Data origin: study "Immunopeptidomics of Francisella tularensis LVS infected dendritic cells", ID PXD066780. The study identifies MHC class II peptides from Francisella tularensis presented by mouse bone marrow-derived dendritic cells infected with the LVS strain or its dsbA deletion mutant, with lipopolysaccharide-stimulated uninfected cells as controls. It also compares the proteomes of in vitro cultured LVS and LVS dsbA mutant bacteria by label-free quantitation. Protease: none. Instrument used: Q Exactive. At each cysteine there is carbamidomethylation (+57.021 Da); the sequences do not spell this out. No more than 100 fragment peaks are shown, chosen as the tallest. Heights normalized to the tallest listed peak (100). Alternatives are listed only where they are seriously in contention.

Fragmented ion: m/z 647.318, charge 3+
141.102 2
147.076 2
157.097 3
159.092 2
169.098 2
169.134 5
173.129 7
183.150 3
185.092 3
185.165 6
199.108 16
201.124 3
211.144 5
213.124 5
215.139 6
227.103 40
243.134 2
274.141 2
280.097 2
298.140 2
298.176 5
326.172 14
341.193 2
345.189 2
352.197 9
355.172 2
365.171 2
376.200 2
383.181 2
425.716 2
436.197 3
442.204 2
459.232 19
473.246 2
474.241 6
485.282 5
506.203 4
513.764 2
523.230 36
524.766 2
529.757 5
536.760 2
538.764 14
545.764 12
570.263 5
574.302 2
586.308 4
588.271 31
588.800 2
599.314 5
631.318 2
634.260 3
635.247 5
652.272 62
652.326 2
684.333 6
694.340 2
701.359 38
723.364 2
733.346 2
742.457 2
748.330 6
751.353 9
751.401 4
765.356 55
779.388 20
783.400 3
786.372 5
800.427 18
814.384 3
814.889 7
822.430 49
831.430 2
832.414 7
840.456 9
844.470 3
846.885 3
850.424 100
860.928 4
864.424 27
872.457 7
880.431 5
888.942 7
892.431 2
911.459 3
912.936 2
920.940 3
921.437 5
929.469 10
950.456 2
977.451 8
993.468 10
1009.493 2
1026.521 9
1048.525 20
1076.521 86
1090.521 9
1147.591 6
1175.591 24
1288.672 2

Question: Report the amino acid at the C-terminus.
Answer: Asparagine, N.

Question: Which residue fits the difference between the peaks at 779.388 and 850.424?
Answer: The peaks are 71.036 apart, matching alanine (A) with residue mass 71.037.

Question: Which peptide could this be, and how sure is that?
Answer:
1. VGTARYMAPEVLESRM[Oxidation]N - secure

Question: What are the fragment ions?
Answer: int(AP-CO) at 141.102, b2 at 157.097, int(AP) at 169.098, int(PE-CO) at 199.108, int(LE-CO) at 215.139, int(PE) at 227.103, int(LE) at 243.134, y2 at 280.097, int(APE) at 298.140, int(PEV) at 326.172, y6^2+ at 383.181, b8^2+ at 425.716, y3 at 436.197, y4-CH4SO at 459.232, b9^2+ at 474.241, b5 at 485.282, y4-NH3 at 506.203, y9-CH4SO^2+ at 513.764, y4 at 523.230, b10-H2O^2+ at 529.757, y9-H2O^2+ at 536.760, b10^2+ at 538.764, y9^2+ at 545.764, y5-CH4SO at 588.271, b6-NH3 at 631.318, y5-H2O at 634.260, y5-NH3 at 635.247, y5 at 652.272, y6-CH4SO at 701.359, y6-NH3 at 748.330, y6 at 765.356, b7 at 779.388, y7-CH4SO at 800.427, a8 at 822.430, b8-H2O at 832.414, b8 at 850.424, y7 at 864.424, y16-CH4SO^2+ at 888.942, y15^2+ at 892.431, y16^2+ at 920.940, y16^2+ M+1 at 921.437, b9-H2O at 929.469, y8 at 993.468, y9-CH4SO at 1026.521, a10 at 1048.525, b10 at 1076.521, y9 at 1090.521, a11 at 1147.591, b11 at 1175.591, b12 at 1288.672

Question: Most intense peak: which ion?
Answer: The ion observed at m/z 850.424 is b8. It represents the first 8 residues (VGTARYMA), charge 1+.

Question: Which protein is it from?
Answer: TGF-beta receptor type-2 (Tgfbr2, Q62312, Mus musculus), residues 419 to 435.

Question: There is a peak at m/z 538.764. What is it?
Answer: The ion b10^2+ gives the peak at m/z 538.764; it corresponds to the first 10 residues (VGTARYMAPE), charge 2+.